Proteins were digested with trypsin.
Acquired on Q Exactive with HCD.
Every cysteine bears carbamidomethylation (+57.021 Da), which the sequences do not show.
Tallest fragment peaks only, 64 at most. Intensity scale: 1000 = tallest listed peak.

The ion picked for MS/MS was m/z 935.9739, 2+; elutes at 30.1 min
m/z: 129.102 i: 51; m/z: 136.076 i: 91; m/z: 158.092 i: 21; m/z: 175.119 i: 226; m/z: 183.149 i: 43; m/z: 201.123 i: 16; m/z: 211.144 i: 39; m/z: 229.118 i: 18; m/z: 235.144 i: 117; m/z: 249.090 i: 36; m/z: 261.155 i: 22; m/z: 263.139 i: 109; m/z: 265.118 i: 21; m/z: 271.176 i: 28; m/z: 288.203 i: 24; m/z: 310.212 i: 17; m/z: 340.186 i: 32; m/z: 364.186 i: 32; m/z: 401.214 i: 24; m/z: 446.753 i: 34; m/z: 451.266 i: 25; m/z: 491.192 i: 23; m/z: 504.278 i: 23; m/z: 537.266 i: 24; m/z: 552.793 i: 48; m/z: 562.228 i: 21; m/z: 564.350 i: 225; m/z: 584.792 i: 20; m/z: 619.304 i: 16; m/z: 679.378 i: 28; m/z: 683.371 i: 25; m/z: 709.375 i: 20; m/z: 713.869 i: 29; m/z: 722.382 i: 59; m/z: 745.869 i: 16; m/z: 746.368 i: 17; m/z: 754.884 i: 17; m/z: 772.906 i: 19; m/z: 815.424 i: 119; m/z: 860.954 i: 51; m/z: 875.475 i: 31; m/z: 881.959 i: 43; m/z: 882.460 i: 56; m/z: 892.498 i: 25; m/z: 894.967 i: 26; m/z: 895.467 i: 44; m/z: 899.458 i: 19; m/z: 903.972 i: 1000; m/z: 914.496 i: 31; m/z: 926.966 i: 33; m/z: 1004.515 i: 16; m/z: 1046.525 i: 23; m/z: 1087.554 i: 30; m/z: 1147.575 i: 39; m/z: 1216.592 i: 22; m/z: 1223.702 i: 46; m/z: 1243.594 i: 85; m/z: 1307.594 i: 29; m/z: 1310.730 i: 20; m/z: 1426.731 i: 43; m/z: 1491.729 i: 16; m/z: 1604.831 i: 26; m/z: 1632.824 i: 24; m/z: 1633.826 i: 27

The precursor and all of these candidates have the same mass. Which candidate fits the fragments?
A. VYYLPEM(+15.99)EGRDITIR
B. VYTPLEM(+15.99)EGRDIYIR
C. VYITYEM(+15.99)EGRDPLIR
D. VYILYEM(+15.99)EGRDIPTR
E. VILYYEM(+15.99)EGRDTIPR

Result: B, VYTPLEM(+15.99)EGRDIYIR.

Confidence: secure, 99%
Explained peaks: imm. Y (136.08), y1-NH3 (158.09), y1 (175.12), a2 (235.14), b2 (263.14), y2-NH3 (271.18), y2 (288.20), internal PLE (340.19), b3 (364.19), y7^2+ (446.75), y3 (451.27), y9-CH4SO^2+ (552.79), y4 (564.35), y9^2+ (584.79), y5 (679.38), y12-NH3^2+ (745.87), y12-NH3^2+ isotope (746.37), y7-NH3 (875.48), y7 (892.50), p-CH4SO^2+ (903.97), p-H2O^2+ (926.97), y8-NH3 (1004.52), b11-CH4SO (1243.59), b11 (1307.59), b14-CH4SO (1632.82), b14-CH4SO isotope (1633.83)